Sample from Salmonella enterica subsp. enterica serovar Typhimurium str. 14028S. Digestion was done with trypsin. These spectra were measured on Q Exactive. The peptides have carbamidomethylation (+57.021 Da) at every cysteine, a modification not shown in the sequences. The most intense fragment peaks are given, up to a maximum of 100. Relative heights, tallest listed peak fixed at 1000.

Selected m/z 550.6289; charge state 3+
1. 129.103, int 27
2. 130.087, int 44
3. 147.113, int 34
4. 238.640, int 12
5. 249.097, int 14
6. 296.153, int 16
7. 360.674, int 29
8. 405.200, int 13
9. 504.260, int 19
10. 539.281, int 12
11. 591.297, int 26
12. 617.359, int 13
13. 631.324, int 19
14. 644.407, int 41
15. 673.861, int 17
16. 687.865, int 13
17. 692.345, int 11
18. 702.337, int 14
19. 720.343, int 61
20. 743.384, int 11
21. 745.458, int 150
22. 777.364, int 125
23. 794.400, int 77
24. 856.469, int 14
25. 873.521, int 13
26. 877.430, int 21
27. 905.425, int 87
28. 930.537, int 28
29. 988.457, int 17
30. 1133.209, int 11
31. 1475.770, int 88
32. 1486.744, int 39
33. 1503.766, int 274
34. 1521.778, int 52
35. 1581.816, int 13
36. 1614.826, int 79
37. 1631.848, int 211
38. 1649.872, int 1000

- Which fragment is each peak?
  y(1) +K 147.113
y(5) 644.407
y(6) +T 745.458
y(7) +Q 873.521
y(8) +G 930.537
b(2) +(pyro)-QH 249.097
b(3) +R 405.200
b(5) +VS 591.297
b(5)^2 296.153
b(6) +E 720.343
b(6)^2 360.674
b(7) +G 777.364
b(8) +Q 905.425
b(11)^2 +TVR 631.324
b(12)^2 +L 687.865
b(13) +E 1503.766
y(1)-18 129.103
y(1)-17 130.087
b(6)-18 702.337
b(9)-18 988.457
b(13)-17 1486.744
b(13)-18^2 743.384
a(6) 692.345
a(8) 877.430
a(13) 1475.770
precursor 1649.872

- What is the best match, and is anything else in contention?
  (pyro)-QHRVSEGQTVRLEK
Estimated confidence: very strong
Lower-ranked matches: none

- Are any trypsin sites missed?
  Total missed: 2 (after R3 and R11).

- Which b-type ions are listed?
  b2, b3, b5, b6, b7, b8, b11, b12 and b13.